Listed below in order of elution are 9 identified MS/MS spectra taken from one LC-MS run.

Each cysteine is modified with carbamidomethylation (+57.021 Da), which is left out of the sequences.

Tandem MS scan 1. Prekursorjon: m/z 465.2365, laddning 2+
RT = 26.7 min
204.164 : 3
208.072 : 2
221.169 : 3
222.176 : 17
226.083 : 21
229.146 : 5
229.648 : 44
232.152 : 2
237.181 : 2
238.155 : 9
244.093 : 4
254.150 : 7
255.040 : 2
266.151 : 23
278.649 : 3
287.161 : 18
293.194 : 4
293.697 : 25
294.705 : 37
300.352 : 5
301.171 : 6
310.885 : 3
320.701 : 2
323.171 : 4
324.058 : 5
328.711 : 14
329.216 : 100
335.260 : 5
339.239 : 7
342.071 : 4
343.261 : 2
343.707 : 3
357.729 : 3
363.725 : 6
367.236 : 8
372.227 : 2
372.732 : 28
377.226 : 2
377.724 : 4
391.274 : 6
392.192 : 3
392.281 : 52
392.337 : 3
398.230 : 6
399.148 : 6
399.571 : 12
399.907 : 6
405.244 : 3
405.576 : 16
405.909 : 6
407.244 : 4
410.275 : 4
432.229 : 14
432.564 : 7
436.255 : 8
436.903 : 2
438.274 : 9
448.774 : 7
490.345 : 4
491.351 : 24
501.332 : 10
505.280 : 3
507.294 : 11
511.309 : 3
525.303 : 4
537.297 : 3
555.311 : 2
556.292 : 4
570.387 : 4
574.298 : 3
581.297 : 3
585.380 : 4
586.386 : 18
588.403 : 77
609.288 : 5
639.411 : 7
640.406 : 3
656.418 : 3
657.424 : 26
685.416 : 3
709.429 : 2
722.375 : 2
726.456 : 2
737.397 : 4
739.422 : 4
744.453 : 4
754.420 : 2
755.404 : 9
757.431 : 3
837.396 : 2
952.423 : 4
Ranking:
1. SSS[+79.9663]PVGLAK[+4.0251] (prob. 99%)
Modified residues: phosphorylation on S3 and a SILAC label on K9 | Monoisotopic mass: 928.4569 Da | Species: Homo sapiens
Fragment matches:
y2-H2O 204.164
y2 222.176
b3-H3PO4 244.093
int. PVG 254.150
int. SS[+79.9663] 255.040
y6^2+ 294.705
b3-H2O 324.058
y7-H3PO4^2+ 329.216
y3 335.260
b3 342.071
int. PVGL 367.236
y8-H3PO4^2+ 372.732
y4 392.281
int. PVGLA 438.274
y5 491.351
y6 588.403
y7-H3PO4 657.424
y7-H2O 737.397
y8-H3PO4 744.453
y7 755.404

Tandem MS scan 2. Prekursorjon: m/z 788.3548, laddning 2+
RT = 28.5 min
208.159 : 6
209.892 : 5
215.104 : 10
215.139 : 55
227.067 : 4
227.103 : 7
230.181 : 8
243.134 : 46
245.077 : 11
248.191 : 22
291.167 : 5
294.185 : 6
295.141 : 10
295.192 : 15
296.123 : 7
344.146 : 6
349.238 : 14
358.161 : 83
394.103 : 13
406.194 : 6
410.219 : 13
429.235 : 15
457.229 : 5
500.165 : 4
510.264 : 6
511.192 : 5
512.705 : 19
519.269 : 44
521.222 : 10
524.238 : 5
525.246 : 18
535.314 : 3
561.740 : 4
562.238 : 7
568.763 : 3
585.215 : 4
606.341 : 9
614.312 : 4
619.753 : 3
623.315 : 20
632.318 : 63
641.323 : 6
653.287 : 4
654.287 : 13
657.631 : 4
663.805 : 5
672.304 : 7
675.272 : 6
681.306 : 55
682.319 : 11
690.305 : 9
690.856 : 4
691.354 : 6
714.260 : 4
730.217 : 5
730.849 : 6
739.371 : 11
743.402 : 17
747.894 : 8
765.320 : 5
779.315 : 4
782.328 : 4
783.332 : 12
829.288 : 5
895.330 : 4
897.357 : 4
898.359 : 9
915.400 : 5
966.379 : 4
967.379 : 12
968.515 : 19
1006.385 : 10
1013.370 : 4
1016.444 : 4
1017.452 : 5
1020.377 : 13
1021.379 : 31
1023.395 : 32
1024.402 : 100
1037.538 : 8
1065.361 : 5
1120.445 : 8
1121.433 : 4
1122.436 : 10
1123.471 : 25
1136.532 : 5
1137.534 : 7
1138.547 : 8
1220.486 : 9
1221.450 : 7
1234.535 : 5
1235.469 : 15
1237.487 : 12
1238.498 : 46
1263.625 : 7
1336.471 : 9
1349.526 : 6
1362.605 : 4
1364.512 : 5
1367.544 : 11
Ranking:
1. DVPES[+79.9663]PQHAADTPK[+4.0251] (prob. 99%)
Modified residues: phosphorylation on S5 and a SILAC label on K14 | Monoisotopic mass: 1574.6916 Da | Species: Homo sapiens
Fragment matches:
b2 215.104
y2-H2O 230.181
y2 248.191
y3 349.238
int. PES[+79.9663] 394.103
y10-H3PO4^2+ 519.269
y6 606.341
y12-H3PO4^2+ 632.318
y12-H2O^2+ 672.304
y12^2+ 681.306
y13^2+ 730.849
precursor-H3PO4^2+ 739.371
y7 743.402
y9 968.515
b9-H2O 1023.395
y10-H3PO4 1037.538
y12-H3PO4 1263.625

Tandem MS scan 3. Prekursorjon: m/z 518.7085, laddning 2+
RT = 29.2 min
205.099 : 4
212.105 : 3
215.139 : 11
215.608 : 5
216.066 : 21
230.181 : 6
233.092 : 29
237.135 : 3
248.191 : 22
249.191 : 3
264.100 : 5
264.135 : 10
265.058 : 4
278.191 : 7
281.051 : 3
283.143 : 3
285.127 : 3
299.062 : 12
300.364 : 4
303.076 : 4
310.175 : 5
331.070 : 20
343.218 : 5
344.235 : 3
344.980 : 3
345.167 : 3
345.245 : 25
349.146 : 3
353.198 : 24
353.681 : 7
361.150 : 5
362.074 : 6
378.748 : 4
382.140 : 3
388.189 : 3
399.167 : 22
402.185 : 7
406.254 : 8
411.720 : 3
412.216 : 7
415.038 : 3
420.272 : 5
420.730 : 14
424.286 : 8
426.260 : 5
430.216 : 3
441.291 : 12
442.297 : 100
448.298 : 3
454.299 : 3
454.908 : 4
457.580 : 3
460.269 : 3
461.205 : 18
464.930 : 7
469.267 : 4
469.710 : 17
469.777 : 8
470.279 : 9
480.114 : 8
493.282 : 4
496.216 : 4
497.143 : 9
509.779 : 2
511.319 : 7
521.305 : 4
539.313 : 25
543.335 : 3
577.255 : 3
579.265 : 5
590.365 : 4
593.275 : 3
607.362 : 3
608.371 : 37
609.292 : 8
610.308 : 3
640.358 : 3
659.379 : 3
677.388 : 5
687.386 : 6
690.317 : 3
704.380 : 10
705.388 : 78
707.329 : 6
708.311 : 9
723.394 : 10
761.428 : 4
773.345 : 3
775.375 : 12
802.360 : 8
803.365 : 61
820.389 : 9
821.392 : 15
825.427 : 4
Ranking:
1. YS[+79.9663]PS[+79.9663]PPPK[+4.0251] (prob. 99%)
Modified residues: phosphorylation on S2, phosphorylation on S4 and a SILAC label on K8 | Monoisotopic mass: 1035.4017 Da | Species: Homo sapiens
Fragment matches:
y2-H2O 230.181
b2-H3PO4 233.092
y2 248.191
a2 303.076
b2 331.070
y6-NH3^2+ 345.167
y3 345.245
y6^2+ 353.681
y7-H3PO4^2+ 388.189
y4-H2O 424.286
y4 442.297
b4-H3PO4 497.143
y5-H3PO4 511.319
y6-H3PO4 608.371
y5 609.292
y7-H3PO4 775.375

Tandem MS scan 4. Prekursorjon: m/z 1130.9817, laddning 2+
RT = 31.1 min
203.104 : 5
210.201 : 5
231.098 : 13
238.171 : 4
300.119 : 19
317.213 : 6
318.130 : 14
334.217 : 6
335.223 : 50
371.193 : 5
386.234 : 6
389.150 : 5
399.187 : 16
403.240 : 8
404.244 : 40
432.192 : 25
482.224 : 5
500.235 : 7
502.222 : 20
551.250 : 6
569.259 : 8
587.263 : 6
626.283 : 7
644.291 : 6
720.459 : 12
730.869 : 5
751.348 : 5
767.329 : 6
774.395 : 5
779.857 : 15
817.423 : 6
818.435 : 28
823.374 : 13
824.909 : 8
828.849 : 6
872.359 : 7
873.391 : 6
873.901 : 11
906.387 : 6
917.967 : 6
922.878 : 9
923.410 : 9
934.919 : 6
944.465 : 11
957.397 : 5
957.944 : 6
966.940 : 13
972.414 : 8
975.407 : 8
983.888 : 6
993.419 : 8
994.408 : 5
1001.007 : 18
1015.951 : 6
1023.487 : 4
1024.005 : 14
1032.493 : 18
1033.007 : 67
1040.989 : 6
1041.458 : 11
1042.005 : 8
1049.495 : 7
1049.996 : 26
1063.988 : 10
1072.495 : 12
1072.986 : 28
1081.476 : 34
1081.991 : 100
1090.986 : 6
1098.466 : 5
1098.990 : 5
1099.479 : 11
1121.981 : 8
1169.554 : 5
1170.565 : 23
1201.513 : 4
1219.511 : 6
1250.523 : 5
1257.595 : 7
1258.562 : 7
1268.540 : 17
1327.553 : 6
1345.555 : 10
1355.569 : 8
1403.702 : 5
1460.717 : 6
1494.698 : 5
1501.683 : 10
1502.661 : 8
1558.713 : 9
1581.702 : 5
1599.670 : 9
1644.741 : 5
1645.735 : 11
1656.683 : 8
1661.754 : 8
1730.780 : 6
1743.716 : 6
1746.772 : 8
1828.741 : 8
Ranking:
1. TESVTSGPM[+15.9949]SPEGS[+79.9663]PSK[+4.0251]S[+79.9663]PSK[+4.0251] (prob. 99%)
Modified residues: oxidation on M9, phosphorylation on S14, a SILAC label on K17, phosphorylation on S18 and a SILAC label on K21 | Monoisotopic mass: 2259.9459 Da | Species: Homo sapiens
Fragment matches:
a2 203.104
b2 231.098
y2 238.171
b3-H2O 300.119
y3-H2O 317.213
b3 318.130
y3 335.223
int. SGPM[+15.9949] 389.150
b4-H2O 399.187
y4-H3PO4 404.244
b5-H2O 500.235
y4 502.222
b6-H2O 587.263
b7-H2O 644.291
y7-H3PO4 720.459
y14-H3PO4^2+ 751.348
y15-H3PO4^2+ 779.857
y7 818.435
y16-H3PO4^2+ 823.374
y15^2+ 828.849
y16^2+ 872.359
y17-H3PO4^2+ 873.901
b9 906.387
y17^2+ 922.878
y9-H3PO4 944.465
y19-H3PO4^2+ 966.940
y18^2+ 972.414
b10-H2O 975.407
b10 993.419
y19^2+ 1015.951
precursor-H3PO4^2+ 1081.991
precursor-H2O^2+ 1121.981
y11-H3PO4 1170.565
b12-H2O 1201.513
b12 1219.511
y11-H2O 1250.523
y12-H3PO4 1257.595
y11 1268.540
b14-H3PO4 1345.555
y12 1355.569
y14-H3PO4 1501.683
y15-H3PO4 1558.713
y14 1599.670
y16-H3PO4 1645.735
y15 1656.683
b17-H3PO4 1661.754
y16 1743.716
y17-H3PO4 1746.772
b18-H3PO4 1828.741

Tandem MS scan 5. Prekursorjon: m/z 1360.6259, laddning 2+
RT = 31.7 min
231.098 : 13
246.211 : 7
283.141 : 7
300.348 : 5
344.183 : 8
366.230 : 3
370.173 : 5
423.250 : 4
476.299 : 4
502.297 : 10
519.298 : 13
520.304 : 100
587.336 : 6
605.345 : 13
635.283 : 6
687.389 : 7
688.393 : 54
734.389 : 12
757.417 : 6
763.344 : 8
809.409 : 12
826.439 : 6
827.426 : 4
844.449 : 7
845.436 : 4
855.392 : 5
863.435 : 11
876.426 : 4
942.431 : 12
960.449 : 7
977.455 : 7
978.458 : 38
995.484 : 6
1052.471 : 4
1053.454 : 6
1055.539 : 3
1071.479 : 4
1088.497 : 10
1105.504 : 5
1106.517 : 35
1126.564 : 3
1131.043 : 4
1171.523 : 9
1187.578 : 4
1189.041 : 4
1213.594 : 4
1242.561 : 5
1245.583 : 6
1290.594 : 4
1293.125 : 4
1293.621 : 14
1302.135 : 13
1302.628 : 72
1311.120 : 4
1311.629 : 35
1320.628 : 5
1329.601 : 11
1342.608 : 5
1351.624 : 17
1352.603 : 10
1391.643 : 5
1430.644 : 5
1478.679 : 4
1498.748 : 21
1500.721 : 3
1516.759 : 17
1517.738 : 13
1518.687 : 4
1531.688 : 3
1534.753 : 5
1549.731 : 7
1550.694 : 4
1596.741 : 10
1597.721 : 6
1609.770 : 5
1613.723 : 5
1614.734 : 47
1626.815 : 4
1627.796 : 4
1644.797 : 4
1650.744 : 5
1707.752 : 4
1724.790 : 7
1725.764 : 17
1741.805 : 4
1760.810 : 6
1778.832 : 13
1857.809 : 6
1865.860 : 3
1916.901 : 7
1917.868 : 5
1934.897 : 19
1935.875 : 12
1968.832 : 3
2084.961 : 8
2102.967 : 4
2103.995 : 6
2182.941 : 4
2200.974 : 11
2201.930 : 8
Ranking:
1. TEIK[+4.0251]EEEDQPSTSATQSS[+79.9663]PAPGQSK[+4.0251] (prob. 99%)
Modified residues: a SILAC label on K4, phosphorylation on S18 and a SILAC label on K25 | Monoisotopic mass: 2719.2313 Da | Species: Homo sapiens
Fragment matches:
b2 231.098
int. IK[+4.0251] 246.211
int. PGQ 283.141
b3 344.183
y3 366.230
int. PGQS 370.173
y4 423.250
b4 476.299
y5-H2O 502.297
y5 520.304
b5-H2O 587.336
b5 605.345
y7 688.393
b6 734.389
y8-H3PO4 757.417
y9-H3PO4 844.449
y8 855.392
b7 863.435
y9 942.431
b8-H2O 960.449
b8 978.458
y10-H2O 1052.471
y10-NH3 1053.454
b9-H2O 1088.497
b9 1106.517
y11 1171.523
y22^2+ 1189.041
y12 1242.561
y23^2+ 1245.583
b11 1290.594
precursor-H3PO4^2+ 1311.629
y13 1329.601
precursor-H2O^2+ 1351.624
b12 1391.643
y14 1430.644
b13 1478.679
y16-H3PO4 1516.759
b14-H2O 1531.688
b14 1549.731
y16-H2O 1596.741
y16-NH3 1597.721
y16 1614.734
y17-H3PO4 1644.797
y17-H2O 1724.790
y17-NH3 1725.764
b16-H2O 1760.810
b16 1778.832
y18 1857.809
b17 1865.860
b18-H3PO4 1934.897
y19-H2O 1968.832
b20-H3PO4 2102.967
b20-H2O 2182.941
b20 2200.974

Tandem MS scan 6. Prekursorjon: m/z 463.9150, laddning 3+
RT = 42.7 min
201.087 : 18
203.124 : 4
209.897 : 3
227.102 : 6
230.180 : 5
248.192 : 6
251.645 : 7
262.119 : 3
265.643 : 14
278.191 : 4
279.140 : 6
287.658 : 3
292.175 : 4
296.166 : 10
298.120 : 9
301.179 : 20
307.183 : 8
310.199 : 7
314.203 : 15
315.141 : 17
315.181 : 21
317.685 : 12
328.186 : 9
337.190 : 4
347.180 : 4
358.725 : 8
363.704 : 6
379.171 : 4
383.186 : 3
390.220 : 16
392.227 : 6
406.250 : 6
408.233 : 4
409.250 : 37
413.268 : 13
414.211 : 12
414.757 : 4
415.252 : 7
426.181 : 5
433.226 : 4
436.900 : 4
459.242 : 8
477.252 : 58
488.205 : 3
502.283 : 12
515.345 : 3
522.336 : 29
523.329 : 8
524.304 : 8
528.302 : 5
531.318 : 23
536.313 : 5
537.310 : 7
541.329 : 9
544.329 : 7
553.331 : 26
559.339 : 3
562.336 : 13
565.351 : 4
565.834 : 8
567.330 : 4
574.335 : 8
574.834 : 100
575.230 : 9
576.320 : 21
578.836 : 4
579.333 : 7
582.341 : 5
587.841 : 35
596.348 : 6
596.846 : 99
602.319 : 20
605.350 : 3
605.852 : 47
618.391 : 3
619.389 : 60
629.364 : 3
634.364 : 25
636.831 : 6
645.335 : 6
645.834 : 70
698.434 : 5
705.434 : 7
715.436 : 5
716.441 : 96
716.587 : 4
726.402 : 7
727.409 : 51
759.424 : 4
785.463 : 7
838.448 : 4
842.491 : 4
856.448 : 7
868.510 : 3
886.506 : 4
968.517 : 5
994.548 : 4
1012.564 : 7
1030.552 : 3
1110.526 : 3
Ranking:
1. VSGR[+6.0201]TS[+79.9663]PPLLDR[+6.0201] (prob. 90%)
2. VSGR[+6.0201]T[+79.9663]SPPLLDR[+6.0201] (prob. 5%)
Too few site-determining ions to place the modification firmly.
Modified residues: a heavy SILAC label on R4, phosphorylation on S6 and a heavy SILAC label on R12 | Monoisotopic mass: 1388.7216 Da | Species: Homo sapiens
Fragment matches (first sequence):
y2-NH3 279.140
y2 296.166
int. SGR[+6.0201] 307.183
y5^2+ 310.199
b7-H3PO4^2+ 337.190
y6^2+ 358.725
y3-NH3 392.227
b4 406.250
int. SGR[+6.0201]T 408.233
y3 409.250
y4 522.336
int. PPLLD 536.313
y10-H3PO4^2+ 553.331
b6-H3PO4 576.320
y11-H3PO4^2+ 596.846
y10^2+ 602.319
y5 619.389
y11-H2O^2+ 636.831
y11^2+ 645.834
y6-H2O 698.434
y6 716.441
y7-H3PO4 785.463
y8-H3PO4 886.506

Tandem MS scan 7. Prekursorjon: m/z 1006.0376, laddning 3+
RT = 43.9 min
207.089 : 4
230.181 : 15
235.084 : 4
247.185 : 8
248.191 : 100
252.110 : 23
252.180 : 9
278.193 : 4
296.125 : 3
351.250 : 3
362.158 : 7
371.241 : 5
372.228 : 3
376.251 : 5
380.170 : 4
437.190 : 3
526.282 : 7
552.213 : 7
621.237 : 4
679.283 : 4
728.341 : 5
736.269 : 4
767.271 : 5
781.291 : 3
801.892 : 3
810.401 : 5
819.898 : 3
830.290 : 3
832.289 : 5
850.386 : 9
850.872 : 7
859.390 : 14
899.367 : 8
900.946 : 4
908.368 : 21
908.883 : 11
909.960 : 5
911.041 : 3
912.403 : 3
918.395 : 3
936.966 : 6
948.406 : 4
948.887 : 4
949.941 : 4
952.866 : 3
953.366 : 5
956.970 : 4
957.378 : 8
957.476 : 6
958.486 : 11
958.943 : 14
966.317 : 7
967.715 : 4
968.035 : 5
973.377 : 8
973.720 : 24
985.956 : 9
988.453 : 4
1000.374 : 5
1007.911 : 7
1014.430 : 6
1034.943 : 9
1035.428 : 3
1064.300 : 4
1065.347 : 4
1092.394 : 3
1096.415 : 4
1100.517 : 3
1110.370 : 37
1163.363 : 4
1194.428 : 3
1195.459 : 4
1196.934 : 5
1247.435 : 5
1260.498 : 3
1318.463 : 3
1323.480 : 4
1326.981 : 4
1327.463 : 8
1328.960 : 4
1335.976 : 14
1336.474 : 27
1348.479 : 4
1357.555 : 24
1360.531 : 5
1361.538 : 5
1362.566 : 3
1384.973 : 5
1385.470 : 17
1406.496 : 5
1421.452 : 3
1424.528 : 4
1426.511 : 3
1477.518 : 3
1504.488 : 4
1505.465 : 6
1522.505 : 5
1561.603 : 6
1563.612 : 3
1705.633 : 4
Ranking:
1. HNQGDS[+79.9663]DDDVEETHPMDGNDSDYDPK[+4.0251] (prob. 99%)
Modified residues: phosphorylation on S6 and a SILAC label on K26 | Monoisotopic mass: 3015.0924 Da | Species: Homo sapiens
Fragment matches:
y2-H2O 230.181
b2-NH3 235.084
y2 248.191
b2 252.110
b3-H2O 362.158
b3 380.170
b4 437.190
y4 526.282
b5 552.213
b6-H3PO4 621.237
y12^2+ 679.283
y6 728.341
b7-H3PO4 736.269
b14-H3PO4^2+ 781.291
b14^2+ 830.290
b17-H3PO4^2+ 952.866
b17-H3PO4^2+ iso1 953.366
b9-H3PO4 966.317
precursor-H3PO4^3+ 973.377
precursor-H3PO4^3+ iso1 973.720
precursor-NH3^3+ 1000.374
y9 1014.430
b9 1064.300
b10 1163.363
b11-H3PO4 1194.428
b22-H3PO4^2+ 1196.934
y11 1260.498
b23-H2O^2+ 1318.463
b12-H3PO4 1323.480
b23^2+ 1327.463
b24-H3PO4^2+ 1335.976
b24-H3PO4^2+ iso1 1336.474
y12 1357.555
b24^2+ 1384.973
b12 1421.452
b13-H3PO4 1424.528
b13-H2O 1504.488
b13-NH3 1505.465
b13 1522.505
b14-H3PO4 1561.603

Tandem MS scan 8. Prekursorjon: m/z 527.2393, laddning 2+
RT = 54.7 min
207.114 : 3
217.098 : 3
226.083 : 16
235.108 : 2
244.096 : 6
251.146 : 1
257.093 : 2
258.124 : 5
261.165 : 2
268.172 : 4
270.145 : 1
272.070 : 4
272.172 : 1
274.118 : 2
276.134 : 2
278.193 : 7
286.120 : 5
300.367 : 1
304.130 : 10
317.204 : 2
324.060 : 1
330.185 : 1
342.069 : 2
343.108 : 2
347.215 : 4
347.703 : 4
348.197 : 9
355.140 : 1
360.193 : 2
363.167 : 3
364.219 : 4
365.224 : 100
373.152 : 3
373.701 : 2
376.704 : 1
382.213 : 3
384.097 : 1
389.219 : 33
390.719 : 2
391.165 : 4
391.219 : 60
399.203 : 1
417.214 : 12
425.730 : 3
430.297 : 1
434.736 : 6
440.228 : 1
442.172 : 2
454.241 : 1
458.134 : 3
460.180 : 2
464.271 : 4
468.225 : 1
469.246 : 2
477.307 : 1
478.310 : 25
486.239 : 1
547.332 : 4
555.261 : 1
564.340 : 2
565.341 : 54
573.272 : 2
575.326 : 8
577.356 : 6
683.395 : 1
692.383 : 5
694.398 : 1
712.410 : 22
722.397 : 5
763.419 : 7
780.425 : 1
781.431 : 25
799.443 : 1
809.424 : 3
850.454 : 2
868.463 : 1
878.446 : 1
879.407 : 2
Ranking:
1. SSS[+79.9663]FSLPSR[+6.0201] (prob. 95%)
Modified residues: phosphorylation on S3 and a heavy SILAC label on R9 | Monoisotopic mass: 1052.4635 Da | Species: Homo sapiens
Fragment matches:
int. FS-CO 207.114
int. FS-H2O 217.098
int. FS 235.108
b3-H3PO4 244.096
y2-NH3 251.146
y2 268.172
b3-H2O 324.060
b3 342.069
y3-H2O 347.215
y6-H2O^2+ 347.703
y3-NH3 348.197
y3 365.224
b4-H3PO4 391.165
y7-H3PO4^2+ 391.219
y8-H3PO4^2+ 434.736
y4 478.310
y5-H2O 547.332
y5 565.341
y6-H2O 694.398
y6 712.410
y7-H3PO4 781.431
y8-H3PO4 868.463
y7 879.407

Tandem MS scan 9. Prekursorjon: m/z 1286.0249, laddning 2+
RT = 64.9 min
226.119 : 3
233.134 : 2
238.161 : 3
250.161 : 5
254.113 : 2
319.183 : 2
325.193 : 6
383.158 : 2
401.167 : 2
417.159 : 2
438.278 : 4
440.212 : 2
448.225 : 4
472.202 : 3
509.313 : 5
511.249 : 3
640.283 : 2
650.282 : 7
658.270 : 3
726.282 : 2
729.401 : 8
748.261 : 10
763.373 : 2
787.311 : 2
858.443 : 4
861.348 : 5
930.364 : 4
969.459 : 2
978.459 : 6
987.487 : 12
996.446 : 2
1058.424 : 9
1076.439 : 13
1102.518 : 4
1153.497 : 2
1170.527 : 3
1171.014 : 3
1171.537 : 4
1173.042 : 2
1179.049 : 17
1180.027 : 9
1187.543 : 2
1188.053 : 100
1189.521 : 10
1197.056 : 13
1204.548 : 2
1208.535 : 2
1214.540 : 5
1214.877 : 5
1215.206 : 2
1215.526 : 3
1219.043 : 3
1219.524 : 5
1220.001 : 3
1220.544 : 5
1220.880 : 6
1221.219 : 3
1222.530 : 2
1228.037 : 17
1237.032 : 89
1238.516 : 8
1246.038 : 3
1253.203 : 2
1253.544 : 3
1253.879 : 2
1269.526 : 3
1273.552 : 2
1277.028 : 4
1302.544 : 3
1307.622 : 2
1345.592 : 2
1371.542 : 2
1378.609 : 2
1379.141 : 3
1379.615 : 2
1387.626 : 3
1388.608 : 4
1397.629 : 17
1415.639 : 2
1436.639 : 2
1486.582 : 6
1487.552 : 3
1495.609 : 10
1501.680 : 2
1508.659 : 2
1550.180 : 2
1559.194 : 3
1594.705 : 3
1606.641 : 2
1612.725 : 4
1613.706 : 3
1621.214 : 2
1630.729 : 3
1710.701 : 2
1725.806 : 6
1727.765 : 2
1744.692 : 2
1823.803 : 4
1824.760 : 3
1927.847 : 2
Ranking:
1. SR[+6.0201]S[+79.9663]ESDLSQPES[+79.9663]DEEGYALSGR[+6.0201] (prob. 95%)
Modified residues: a heavy SILAC label on R2, phosphorylation on S3, phosphorylation on S12 and a heavy SILAC label on R22 | Monoisotopic mass: 2570.0250 Da | Species: Homo sapiens
Fragment matches:
int. QP 226.119
b2-NH3 233.134
y2 238.161
b2 250.161
b3-H3PO4 319.183
y3 325.193
b3 417.159
y4 438.278
b4-H3PO4 448.225
y5 509.313
b6-H3PO4 650.282
y7 729.401
b6 748.261
b7-H3PO4 763.373
y8 858.443
b7 861.348
b8-H2O 930.364
b9-H3PO4 978.459
y9 987.487
b9-H2O 1058.424
b9 1076.439
y10 1102.518
y11-H3PO4 1171.537
b11-H3PO4 1204.548
precursor-H3PO4^2+ 1237.032
precursor-H2O^2+ 1277.028
b11 1302.544
y13-H3PO4 1397.629
b13-H3PO4 1486.582
y13 1495.609
y14-NH3 1606.641
y15-H3PO4 1612.725
y15 1710.701
y16-H3PO4 1725.806

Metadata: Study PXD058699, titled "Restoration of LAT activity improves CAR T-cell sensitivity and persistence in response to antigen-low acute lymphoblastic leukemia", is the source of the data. The biological source of the sample is Homo sapiens. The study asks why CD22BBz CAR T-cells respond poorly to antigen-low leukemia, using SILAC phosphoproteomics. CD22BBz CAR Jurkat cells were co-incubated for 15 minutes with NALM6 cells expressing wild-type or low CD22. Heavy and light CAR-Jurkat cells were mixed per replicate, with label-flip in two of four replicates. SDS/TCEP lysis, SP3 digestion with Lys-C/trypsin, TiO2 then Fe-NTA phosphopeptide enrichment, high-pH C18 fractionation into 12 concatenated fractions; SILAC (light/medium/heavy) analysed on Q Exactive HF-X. Sample details: strain: Jurkat (CD22BBz CAR clone) co-incubated with NALM6; material: cells; time: 15 min co-incubation; extract: phosphopeptides (TiO2 and Fe-NTA enrichment); fraction: high pH fraction 6. Proteins were cut into peptides with trypsin. Mass spectrometer Q Exactive HF-X, fragmentation HCD.